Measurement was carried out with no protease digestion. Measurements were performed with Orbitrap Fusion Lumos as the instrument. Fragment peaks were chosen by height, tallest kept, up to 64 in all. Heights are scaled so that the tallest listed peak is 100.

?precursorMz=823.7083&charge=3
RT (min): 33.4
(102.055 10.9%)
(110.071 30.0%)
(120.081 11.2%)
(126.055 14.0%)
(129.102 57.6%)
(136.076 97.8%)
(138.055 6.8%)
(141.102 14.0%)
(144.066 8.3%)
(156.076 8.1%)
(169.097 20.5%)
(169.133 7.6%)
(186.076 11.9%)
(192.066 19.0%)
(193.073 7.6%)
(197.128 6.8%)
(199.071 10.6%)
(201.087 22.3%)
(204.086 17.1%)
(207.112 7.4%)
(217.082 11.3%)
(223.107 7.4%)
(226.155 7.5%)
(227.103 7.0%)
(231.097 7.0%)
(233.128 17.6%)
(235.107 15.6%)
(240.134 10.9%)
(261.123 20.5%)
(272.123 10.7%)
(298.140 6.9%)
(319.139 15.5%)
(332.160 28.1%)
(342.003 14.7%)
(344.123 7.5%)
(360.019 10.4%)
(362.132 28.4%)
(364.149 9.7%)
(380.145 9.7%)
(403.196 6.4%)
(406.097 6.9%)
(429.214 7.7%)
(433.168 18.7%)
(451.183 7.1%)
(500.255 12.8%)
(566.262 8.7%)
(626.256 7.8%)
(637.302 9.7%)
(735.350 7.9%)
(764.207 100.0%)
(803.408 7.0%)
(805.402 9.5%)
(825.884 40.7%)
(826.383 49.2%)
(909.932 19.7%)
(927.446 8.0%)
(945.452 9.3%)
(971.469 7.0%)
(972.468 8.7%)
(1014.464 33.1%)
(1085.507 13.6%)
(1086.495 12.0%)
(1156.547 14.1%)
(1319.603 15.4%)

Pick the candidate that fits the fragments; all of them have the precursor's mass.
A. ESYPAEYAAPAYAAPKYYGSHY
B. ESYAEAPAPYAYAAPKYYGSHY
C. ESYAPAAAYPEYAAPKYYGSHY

B, ESYAEAPAPYAYAAPKYYGSHY. Looking at matched b and y ions, we get 8 for A, 12 for B and 9 for C.

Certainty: confident, 99%
Identified fragments:
a1 102.055
immonium H 110.071
immonium Y 136.076
b2-H2O 199.071
b2 217.082
internal APA 240.134
internal AEA 272.123
internal EAP 298.140
y2 319.139
internal APY 332.160
b3-H2O 362.132
internal YAE 364.149
b3 380.145
internal APYA 403.196
internal PAPY 429.214
b4-H2O 433.168
b4 451.183
internal PYAYA 566.262
y5 626.256
internal PYAYAA 637.302
y14 2+ 825.884
y14 2+ isotope 826.383
y16 2+ 909.932
y17 2+ 945.452
y8 1014.464
y9 1085.507
y10 1156.547
y11 1319.603